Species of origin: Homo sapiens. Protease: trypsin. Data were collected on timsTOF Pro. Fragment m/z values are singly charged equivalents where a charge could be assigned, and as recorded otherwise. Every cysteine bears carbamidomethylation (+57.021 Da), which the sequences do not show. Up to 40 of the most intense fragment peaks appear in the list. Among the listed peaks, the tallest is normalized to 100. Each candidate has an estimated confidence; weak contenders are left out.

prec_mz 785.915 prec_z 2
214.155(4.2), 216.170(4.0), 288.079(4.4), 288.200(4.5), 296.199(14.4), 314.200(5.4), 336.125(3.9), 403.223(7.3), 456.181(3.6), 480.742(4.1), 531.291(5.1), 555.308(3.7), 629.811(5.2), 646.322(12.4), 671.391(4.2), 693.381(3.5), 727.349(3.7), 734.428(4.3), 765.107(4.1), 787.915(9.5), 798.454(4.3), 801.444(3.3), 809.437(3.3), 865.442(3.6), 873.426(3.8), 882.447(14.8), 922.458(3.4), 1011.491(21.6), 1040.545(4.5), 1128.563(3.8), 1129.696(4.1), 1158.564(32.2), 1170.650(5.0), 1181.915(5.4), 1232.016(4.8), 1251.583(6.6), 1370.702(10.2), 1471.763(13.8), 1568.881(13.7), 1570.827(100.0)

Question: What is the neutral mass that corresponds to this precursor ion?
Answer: With 1.00728 as the proton mass, (m/z − 1.00728) × 2 = 1569.815 Da.

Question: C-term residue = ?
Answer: Arginine, i.e. R.

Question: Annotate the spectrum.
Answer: {"y2+": 288.200, "b3-H2O+": 296.199, "y4+": 531.291, "y5+": 646.322, "y7+": 882.447, "y8+": 1011.491, "b9+": 1040.545, "y9+": 1158.564, "y11+": 1370.702, "y12+": 1471.763, "p+": 1570.827}

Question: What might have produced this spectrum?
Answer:
1. VTLVFEHVDQDLR - 0.99

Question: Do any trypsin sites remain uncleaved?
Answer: Missed sites: 0.